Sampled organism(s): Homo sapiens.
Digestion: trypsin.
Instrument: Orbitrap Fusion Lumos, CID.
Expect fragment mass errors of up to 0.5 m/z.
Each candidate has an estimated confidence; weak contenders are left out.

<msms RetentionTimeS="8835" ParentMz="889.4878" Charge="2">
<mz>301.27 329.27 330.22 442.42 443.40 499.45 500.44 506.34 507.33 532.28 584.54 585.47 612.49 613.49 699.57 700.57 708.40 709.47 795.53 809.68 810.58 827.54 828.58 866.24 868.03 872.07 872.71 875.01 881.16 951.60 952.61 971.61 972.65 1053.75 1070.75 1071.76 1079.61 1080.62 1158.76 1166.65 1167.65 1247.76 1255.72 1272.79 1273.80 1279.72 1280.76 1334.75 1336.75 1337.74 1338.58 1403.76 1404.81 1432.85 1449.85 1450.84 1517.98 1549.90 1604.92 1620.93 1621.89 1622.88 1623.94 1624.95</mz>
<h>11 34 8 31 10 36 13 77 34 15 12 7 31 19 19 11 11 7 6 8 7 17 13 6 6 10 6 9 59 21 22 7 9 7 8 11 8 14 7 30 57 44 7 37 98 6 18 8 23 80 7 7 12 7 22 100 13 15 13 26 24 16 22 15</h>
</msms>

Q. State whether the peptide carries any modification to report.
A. Yes, it carries a TMT 6/10/11-plex tag on the N-terminus.

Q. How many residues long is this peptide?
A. Residues: 15.

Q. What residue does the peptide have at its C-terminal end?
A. R, arginine.

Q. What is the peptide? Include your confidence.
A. [+229.1629]-VLGLSQGSVSDMLSR
Posterior probability: 0.99

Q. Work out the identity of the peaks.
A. 301.27 [a1]; 329.27 [b1]; 442.42 [b2]; 443.40 [b2 13C]; 499.45 [b3]; 500.44 [b3 13C]; 506.34 [y4]; 507.33 [y4 13C]; 584.54 [a4]; 612.49 [b4]; 699.57 [b5]; 700.57 [b5 13C]; 708.40 [y6]; 809.68 [b6-H2O]; 827.54 [b6]; 951.60 [y9]; 971.61 [b8]; 1053.75 [b9-NH3]; 1070.75 [b9]; 1079.61 [y10]; 1166.65 [y11]; 1255.72 [b11-NH3]; 1272.79 [b11]; 1279.72 [y12]; 1336.75 [y13]; 1403.76 [b12]; 1432.85 [y14-NH3]; 1449.85 [y14]

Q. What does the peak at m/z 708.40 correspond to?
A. m/z 708.40, ion y6, the last 6 residues (SDMLSR), charge 1+.

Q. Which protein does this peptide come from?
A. Homeobox protein cut-like 1 (CUX1, P39880), residues 970 to 984 (shared; other genes: 1).

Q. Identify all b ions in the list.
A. b1, b2, b3, b4, b5, b6, b8, b9, b11 and b12.

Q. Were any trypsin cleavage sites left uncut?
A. No, none.